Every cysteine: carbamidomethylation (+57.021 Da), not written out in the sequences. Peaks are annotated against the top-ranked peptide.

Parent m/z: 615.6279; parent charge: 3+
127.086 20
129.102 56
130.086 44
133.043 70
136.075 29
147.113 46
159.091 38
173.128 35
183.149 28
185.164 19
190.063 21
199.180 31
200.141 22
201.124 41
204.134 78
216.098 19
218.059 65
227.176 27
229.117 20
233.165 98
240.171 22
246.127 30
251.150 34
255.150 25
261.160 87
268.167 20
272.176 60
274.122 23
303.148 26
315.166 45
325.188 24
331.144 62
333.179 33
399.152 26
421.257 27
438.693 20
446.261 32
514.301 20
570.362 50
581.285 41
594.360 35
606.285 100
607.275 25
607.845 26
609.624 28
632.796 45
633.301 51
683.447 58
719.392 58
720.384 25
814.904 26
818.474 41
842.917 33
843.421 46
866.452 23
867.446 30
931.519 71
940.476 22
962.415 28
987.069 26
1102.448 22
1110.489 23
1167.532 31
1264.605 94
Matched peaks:
  147.113 y1
  204.134 y2
  333.179 y3
  446.261 y4
  606.285 y5
  866.452 y7
  1167.532 y10
  632.796 y11^2
  842.917 y15^2
  218.059 b2
  331.144 b3
  581.285 b5
  129.102 y1-18
  130.086 y1-17
  315.166 y3-18
  133.043 a1
  190.063 a2
  303.148 a3
  609.624 parent-18^3
  399.152 PGED internal
  421.257 GIIH internal
  633.301 y11^2 iso1
  843.421 y15^2 iso1
Putative peptide: CGIIHPGEDFLCLEGK [50%] / CGILHPGEDFLCLEGK [50%]
The I/L forms fit the peaks equally well.
Neutral mass: 1843.862 Da

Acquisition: The biological material was derived from Mus musculus. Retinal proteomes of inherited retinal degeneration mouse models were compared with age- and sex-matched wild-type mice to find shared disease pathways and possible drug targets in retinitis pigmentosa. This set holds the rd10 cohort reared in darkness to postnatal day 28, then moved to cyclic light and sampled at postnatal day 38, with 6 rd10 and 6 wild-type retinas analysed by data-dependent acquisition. The sample was digested using trypsin. The peptide ions were fragmented by HCD; the mass spectrometer was Q Exactive.